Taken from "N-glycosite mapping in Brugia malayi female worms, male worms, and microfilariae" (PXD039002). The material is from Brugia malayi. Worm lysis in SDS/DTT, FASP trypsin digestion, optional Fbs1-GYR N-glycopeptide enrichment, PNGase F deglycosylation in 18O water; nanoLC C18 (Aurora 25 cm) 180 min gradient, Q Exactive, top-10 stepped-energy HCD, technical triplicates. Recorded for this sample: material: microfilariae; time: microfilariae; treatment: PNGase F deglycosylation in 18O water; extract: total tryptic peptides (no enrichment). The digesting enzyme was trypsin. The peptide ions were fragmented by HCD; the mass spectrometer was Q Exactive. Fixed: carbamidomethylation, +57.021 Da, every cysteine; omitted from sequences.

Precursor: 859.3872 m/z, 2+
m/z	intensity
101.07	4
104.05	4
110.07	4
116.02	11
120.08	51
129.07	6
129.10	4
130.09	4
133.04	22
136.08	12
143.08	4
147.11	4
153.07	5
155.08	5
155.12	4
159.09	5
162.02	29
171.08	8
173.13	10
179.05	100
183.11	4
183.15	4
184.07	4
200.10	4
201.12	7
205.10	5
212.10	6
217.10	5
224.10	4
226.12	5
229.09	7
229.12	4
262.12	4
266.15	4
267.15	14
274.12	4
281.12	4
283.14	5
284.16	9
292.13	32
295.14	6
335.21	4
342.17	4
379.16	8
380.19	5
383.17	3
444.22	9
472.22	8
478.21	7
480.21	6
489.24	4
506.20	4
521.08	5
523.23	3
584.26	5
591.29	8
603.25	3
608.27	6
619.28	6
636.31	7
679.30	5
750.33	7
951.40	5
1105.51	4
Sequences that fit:
1. FFGGNLMSGGAAGATSLC - near certain, 99%
Molecular formula: C73H112N20O24S2
Precursor mass error: -0.1 ppm
Intensity explained: 61%
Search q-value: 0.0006
Organism: Brugia malayi
Precursor neutral mass: 1716.760 Da
Cleavage: one end was not made by the enzyme
Fragment assignments:
101.07	4	internal GA-CO
104.05	4	imm(M)
110.07	4	unknown
116.02	11	unknown
120.08	51	imm(F)
129.07	6	internal GA
129.10	4	unknown
130.09	4	unknown
133.04	22	imm(C(cam))
136.08	12	unknown
143.08	4	internal AA
147.11	4	unknown
153.07	5	unknown
155.08	5	unknown
155.12	4	unknown
159.09	5	unknown
162.02	29	unknown
171.08	8	unknown
173.13	10	internal SL-CO
179.05	100	y1
183.11	4	internal SL-H2O
183.15	4	unknown
184.07	4	unknown
200.10	4	internal GAA
201.12	7	internal SL
205.10	5	internal FG
212.10	6	unknown
217.10	5	unknown
224.10	4	unknown
226.12	5	unknown
229.09	7	internal GGN
229.12	4	unknown
262.12	4	internal FGG
266.15	4	unknown
267.15	14	a2
274.12	4	y2-H2O
281.12	4	unknown
283.14	5	unknown
284.16	9	unknown
292.13	32	y2
295.14	6	b2
335.21	4	unknown
342.17	4	internal GGNL
379.16	8	y3
380.19	5	unknown
383.17	3	unknown
444.22	9	unknown
472.22	8	unknown
478.21	7	unknown
480.21	6	y4
489.24	4	unknown
506.20	4	b5-NH3
521.08	5	unknown
523.23	3	b5
584.26	5	unknown
591.29	8	unknown
603.25	3	unknown
608.27	6	y6
619.28	6	b6-NH3
636.31	7	b6
679.30	5	y7
750.33	7	b7-NH3
951.40	5	unknown
1105.51	4	unknown